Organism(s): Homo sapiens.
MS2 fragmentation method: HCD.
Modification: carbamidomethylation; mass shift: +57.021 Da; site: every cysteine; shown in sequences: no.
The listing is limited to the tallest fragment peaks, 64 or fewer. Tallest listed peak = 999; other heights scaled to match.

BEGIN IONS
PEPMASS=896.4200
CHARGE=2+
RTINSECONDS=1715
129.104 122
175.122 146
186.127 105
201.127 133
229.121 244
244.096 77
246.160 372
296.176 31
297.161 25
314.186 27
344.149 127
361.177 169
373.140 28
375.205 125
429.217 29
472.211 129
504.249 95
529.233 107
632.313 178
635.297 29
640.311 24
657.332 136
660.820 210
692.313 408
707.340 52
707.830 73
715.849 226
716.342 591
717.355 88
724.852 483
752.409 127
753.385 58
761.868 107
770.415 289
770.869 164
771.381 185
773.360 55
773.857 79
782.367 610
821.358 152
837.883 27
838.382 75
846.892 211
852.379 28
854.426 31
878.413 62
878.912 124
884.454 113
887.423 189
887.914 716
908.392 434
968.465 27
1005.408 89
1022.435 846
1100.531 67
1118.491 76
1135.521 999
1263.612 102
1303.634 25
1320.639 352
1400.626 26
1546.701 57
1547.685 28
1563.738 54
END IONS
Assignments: y1 +R at 175.122 | y2 +A at 246.160 | y3 +E at 375.205 | y4 +E at 504.249 | y5 +M at 635.297 | y6 +G at 692.313 | y7 +E at 821.358 | y8 +S at 908.392 | y9 +N at 1022.435 | y10 +L at 1135.521 | y11 +K at 1263.612 | y11^2 at 632.313 | b13 at 1546.701 | b13^2 at 773.857 | y9-NH3 at 1005.408 | y10-NH3 at 1118.491 | b5-NH3 at 640.311 | b12-NH3 at 1400.626 | p-H2O^2 at 887.423 | p-NH3^2 at 887.914 | internal-DQ at 244.096
Interpretation: WVDQKLNSEGMEEAR - firm, 98%
Modifications: none
Explained intensity: 47%
Cleavages seen: 11 of 14
Protein: Bisphosphoglycerate mutase (BPGM, P07738)
Residues: 25-39
Organism: Homo sapiens
Precursor neutral mass: 1790.825 Da